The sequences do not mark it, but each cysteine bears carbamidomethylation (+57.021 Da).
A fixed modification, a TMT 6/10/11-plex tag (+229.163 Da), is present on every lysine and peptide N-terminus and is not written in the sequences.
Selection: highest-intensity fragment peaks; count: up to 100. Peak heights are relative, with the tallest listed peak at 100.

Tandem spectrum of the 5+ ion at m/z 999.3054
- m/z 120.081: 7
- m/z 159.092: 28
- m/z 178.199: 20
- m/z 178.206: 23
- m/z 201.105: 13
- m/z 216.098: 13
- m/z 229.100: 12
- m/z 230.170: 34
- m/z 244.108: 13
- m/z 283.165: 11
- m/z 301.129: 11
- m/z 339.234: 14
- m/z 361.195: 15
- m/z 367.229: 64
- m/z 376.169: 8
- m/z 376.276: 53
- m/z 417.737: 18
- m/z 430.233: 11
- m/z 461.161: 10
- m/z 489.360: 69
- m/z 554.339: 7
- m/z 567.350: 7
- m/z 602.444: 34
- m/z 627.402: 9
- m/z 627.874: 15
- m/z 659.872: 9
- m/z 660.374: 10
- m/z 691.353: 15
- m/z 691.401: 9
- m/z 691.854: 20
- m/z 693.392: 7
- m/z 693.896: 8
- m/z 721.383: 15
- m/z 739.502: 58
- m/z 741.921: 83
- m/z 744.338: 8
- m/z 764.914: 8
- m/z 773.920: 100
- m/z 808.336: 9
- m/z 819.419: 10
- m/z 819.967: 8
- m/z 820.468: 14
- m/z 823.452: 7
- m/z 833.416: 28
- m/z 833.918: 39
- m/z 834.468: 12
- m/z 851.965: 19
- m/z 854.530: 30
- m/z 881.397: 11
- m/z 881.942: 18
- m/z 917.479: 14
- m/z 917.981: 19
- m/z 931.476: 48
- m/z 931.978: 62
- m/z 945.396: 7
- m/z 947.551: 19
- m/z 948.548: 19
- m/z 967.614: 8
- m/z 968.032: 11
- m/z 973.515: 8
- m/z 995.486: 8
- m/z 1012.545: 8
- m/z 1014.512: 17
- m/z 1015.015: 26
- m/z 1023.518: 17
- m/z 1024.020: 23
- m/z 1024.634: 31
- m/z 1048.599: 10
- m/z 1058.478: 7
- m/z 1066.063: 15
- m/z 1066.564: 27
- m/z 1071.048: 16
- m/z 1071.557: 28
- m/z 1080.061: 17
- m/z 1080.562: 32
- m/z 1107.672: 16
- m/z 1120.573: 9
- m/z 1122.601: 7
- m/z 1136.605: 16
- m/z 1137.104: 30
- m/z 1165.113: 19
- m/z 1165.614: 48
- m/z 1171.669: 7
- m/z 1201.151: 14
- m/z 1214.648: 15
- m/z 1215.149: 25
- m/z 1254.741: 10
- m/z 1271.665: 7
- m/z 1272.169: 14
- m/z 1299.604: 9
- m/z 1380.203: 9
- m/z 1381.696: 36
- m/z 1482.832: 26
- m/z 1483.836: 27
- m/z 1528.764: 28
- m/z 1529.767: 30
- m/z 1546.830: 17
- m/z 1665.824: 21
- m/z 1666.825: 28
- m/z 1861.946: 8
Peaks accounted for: 120.081 is immonium F, 159.092 is immonium W, 201.105 is int. PM-CO, 216.098 is int. NT, 229.100 is int. PM, 230.170 is whole tag, 244.108 is int. GW, 301.129 is int. GWG, 339.234 is a1, 361.195 is b4++, 367.229 is b1, 376.169 is int. PMF, 376.276 is y1, 417.737 is b5++, 461.161 is int. CGWG, 489.360 is y2, 567.350 is int. PSIIGV, 602.444 is y3, 627.874 is y9-CH4SO++, 659.872 is y9++, 660.374 is y9++ isotope, 691.353 is b10++, 691.854 is b10++ isotope, 693.392 is a4, 721.383 is b4, 739.502 is y4, 741.921 is y11-CH4SO++, 764.914 is y11-H2O++, 773.920 is y11++, 819.967 is y13-CH4SO++, 820.468 is y13-CH4SO++ isotope, 823.452 is y12++, 833.416 is b12++, 833.918 is b12++ isotope, 834.468 is b5, 851.965 is y13++, 854.530 is y5, 881.942 is b13++, 931.476 is b14++, 931.978 is b14++ isotope, 947.551 is b6, 948.548 is b6 isotope, 967.614 is y6, 973.515 is y15++, 1014.512 is b16-H2O++, 1015.015 is b16-NH3++, 1023.518 is b16++, 1024.020 is b16++ isotope, 1024.634 is y7, 1048.599 is b7, 1071.048 is b17-H2O++, 1071.557 is b17-NH3++, 1080.061 is b17++, 1080.562 is b17++ isotope, 1107.672 is y8-CH4SO, 1136.605 is b18++, 1137.104 is b18++ isotope, 1165.113 is b19++, 1165.614 is b19++ isotope, 1171.669 is y8, 1214.648 is b20++, 1215.149 is b20++ isotope, 1254.741 is y9-CH4SO, 1271.665 is b21++, 1272.169 is b21++ isotope, 1381.696 is b10, 1482.832 is y11-CH4SO, 1483.836 is y11-CH4SO isotope, 1528.764 is b11, 1529.767 is b11 isotope, 1546.830 is y11, 1665.824 is b12, 1666.825 is b12 isotope, 1861.946 is b14
Peptide: HPQELLTSMDFHPVPSIIGVNTDECGWGVPMFM(ox)GLDHIIK (almost certain)
Modifications: oxidation on M33
Elemental formula: C219[13C]8H349N53[15N]2O63S4
Calculated mass: 4991.4888 Da
Matched intensity: 85%
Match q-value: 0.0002
Precursor neutral mass: 4991.491 Da
Order taken from the database: P2-E4, S8-D10, P15-S16, T22-C25, G26-W27, P30-M31

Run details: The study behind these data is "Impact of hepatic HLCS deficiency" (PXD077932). The sample originates from Mus musculus. Experimental condition: run type: fraction series; material: liver; genotype: Hlcs floxed; time: 24 h fasted; tmt mix: eGFP-injected control and iCre-injected Hlcs liver knockout; fraction: 11. Digestion enzyme: trypsin. Run on Orbitrap Fusion Lumos, fragmented with HCD.